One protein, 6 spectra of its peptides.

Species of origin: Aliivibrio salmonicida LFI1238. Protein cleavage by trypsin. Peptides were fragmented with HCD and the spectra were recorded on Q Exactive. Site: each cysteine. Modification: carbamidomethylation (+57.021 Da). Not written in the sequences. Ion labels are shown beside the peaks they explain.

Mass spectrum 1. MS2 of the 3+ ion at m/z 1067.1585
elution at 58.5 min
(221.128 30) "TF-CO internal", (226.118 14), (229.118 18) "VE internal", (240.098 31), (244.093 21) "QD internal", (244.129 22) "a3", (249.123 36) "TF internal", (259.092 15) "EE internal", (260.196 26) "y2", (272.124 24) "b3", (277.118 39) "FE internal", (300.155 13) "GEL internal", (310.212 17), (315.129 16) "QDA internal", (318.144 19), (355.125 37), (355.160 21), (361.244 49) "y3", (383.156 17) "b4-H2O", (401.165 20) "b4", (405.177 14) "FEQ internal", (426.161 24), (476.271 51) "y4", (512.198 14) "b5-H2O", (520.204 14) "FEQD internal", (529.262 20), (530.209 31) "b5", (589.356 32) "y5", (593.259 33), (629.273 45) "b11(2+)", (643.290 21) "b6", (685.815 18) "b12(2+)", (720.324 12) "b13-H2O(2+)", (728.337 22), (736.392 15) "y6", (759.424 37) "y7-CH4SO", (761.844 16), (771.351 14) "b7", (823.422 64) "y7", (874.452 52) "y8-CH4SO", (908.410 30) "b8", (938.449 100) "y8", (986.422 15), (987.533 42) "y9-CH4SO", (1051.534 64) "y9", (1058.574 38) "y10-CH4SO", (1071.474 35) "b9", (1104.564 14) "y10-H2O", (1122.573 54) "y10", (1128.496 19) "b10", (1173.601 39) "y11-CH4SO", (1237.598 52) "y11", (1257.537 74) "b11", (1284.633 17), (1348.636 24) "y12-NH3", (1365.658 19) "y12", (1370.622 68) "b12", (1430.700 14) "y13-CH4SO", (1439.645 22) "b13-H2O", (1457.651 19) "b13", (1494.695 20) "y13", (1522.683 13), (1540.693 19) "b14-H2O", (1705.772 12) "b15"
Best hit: N(+0.98)GVEEIQHYGELSTFEQDALDSM(+15.99)LDTLK (confidence 0.98)

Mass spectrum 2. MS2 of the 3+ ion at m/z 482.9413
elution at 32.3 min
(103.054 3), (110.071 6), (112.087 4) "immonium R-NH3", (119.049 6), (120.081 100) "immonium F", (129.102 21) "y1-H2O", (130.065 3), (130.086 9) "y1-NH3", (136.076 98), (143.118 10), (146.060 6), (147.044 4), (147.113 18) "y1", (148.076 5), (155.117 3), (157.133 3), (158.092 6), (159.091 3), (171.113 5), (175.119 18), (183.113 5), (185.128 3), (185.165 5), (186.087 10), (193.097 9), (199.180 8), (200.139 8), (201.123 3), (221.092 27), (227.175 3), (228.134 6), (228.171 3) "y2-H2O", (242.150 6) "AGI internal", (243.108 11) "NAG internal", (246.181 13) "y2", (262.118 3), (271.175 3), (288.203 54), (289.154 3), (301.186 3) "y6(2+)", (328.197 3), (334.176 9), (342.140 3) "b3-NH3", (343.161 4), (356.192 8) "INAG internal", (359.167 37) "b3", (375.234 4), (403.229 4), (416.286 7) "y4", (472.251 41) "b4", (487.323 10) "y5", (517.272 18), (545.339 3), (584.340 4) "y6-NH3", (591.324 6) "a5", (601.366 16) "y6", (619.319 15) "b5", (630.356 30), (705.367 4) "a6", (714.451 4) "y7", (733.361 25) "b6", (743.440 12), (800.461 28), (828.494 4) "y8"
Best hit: RSDLFNINAGIVK (confidence 0.99)

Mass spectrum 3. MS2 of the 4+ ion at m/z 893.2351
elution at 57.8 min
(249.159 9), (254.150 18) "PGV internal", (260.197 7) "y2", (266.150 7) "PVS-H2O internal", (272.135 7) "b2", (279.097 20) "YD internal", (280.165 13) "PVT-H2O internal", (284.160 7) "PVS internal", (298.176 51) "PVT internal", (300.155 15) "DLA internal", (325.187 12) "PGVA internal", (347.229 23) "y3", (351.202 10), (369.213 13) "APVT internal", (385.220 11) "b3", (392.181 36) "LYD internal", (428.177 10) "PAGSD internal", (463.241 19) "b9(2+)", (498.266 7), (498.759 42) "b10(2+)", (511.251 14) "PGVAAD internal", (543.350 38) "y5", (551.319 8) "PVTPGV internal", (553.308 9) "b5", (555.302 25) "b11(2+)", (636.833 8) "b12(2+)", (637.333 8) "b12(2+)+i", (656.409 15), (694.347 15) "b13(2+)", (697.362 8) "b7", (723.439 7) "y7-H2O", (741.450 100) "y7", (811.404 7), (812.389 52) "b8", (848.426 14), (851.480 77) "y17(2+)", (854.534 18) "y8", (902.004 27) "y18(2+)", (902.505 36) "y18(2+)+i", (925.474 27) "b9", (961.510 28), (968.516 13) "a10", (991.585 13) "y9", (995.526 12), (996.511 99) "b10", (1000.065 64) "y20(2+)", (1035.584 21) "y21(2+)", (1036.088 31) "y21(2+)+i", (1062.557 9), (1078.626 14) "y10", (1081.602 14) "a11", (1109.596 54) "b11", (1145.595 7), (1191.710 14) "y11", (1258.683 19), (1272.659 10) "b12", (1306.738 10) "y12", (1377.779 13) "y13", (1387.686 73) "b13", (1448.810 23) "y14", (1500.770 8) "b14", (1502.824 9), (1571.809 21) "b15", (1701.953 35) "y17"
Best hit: N(+0.98)RLPAGSDLALYDIAPVTPGVAADLSHIPTPVSIK (confidence 0.98)

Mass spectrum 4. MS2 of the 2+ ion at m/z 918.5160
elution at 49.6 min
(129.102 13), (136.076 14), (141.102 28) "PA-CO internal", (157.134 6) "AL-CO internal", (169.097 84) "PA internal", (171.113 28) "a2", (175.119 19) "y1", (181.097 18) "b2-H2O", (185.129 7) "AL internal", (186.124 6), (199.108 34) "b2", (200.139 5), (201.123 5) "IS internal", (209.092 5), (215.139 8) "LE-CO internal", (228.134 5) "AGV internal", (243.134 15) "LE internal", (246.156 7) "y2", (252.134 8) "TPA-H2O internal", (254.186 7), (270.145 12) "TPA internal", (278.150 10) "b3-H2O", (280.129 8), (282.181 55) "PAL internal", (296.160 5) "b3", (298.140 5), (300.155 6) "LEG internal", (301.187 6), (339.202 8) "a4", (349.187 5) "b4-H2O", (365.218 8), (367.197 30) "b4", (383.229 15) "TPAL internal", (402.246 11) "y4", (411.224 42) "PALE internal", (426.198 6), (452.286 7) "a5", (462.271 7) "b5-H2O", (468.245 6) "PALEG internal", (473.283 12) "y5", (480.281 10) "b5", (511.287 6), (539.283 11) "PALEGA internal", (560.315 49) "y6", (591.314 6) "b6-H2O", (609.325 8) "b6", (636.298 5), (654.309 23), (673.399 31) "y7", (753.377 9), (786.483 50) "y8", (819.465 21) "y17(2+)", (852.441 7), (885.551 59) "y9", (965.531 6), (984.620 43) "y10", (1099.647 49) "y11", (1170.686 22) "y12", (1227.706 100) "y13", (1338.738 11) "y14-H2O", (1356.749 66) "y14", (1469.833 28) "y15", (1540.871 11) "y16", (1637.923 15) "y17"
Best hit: PTPALEGADVVLISAGVAR (confidence 0.98)

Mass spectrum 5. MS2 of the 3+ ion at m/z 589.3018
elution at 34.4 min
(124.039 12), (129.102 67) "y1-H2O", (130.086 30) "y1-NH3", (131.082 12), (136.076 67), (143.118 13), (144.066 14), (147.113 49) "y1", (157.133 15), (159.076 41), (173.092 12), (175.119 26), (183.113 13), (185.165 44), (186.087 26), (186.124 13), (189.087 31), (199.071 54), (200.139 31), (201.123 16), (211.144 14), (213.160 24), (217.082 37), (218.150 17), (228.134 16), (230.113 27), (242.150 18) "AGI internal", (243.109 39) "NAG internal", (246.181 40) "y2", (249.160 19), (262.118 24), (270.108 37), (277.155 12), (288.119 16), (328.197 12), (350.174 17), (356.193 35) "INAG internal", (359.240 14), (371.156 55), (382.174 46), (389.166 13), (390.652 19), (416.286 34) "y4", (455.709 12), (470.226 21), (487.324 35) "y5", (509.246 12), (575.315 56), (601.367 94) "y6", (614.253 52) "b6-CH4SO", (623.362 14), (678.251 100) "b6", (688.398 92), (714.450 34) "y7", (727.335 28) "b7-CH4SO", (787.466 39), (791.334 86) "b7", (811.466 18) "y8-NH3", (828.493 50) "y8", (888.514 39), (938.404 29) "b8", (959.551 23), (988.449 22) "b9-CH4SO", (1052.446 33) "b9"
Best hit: GM(+15.99)DRSDLFNINAGIVK (confidence 0.99)

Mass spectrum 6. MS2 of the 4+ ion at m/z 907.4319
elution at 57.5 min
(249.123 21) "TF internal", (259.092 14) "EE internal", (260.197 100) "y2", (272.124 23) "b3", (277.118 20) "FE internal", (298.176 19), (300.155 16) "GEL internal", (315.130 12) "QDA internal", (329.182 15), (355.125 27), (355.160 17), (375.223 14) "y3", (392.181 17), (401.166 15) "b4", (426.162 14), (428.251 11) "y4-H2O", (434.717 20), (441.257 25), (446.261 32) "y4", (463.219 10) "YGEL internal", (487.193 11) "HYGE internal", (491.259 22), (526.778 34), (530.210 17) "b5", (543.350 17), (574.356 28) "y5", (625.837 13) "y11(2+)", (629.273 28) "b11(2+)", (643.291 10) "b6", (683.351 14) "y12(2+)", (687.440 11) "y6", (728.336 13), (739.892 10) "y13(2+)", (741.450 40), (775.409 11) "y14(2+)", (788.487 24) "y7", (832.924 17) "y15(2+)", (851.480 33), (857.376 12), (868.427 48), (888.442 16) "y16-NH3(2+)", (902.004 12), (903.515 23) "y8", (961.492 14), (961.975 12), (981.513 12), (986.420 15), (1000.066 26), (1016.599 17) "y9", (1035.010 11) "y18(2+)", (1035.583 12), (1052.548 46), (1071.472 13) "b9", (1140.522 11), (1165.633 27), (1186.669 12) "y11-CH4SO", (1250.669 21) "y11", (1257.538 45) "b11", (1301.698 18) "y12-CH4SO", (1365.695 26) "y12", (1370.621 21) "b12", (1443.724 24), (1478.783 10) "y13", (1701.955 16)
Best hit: N(+0.98)GVEEIQHYGELSTFEQDALDSM(+15.99)LDTLKADIK (confidence 0.98)

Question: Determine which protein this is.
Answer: Malate dehydrogenase (mdh, B6EL39).

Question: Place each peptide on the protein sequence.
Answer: NRLPAGSDLALYDIAPVTPGVAADLSHIPTPVSIK (22-56), PTPALEGADVVLISAGVAR (63-81), GMDRSDLFNINAGIVK (84-99), RSDLFNINAGIVK (87-99), NGVEEIQHYGELSTFEQDALDSMLDTLK (273-300), NGVEEIQHYGELSTFEQDALDSMLDTLKADIK (273-304).

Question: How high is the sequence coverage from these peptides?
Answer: The covered part amounts to 102 of 311 residues (33%).